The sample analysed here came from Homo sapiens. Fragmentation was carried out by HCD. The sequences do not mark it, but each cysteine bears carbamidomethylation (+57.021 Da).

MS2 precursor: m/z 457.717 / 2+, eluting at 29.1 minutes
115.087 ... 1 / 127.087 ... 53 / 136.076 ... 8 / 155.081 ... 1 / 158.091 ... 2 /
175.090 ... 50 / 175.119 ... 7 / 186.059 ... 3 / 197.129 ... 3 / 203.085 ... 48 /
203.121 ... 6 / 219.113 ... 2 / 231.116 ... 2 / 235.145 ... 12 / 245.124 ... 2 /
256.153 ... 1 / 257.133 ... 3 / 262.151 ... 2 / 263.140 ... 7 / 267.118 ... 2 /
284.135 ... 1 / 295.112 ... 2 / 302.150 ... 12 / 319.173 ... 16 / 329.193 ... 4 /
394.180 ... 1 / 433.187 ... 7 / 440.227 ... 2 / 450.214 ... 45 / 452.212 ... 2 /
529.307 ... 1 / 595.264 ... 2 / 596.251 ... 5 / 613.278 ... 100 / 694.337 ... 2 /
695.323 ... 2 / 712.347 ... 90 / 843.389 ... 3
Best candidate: AMVYMGSR
Match probability: 99%
Monoisotopic mass: 913.4150 Da
Matched intensity: 84%
Backbone bonds with an ion: 7 of 7
Protein match: Plasminogen activator inhibitor 2 (SERPINB2, P05120)
Location: 40-47
Protein's organism: Homo sapiens
Measured neutral mass: 913.419 Da
Stretches of unproven order: none
Fragment assignments:
613.278  y5
712.347  y6
175.090  a2
203.085  b2
450.214  y4
319.173  y3
302.150  b3
235.145  int. VY-CO
136.076  Imm-Y
175.119  y1
263.140  int. VY
433.187  y4-NH3
203.121  int. MV-CO
843.389  y7
267.118  int. YM-CO
158.091  y1-NH3
695.323  y6-NH3
245.124  y2-NH3
694.337  y6-H2O
295.112  int. YM
231.116  int. MV
595.264  y5-H2O
262.151  y2
394.180  int. MVY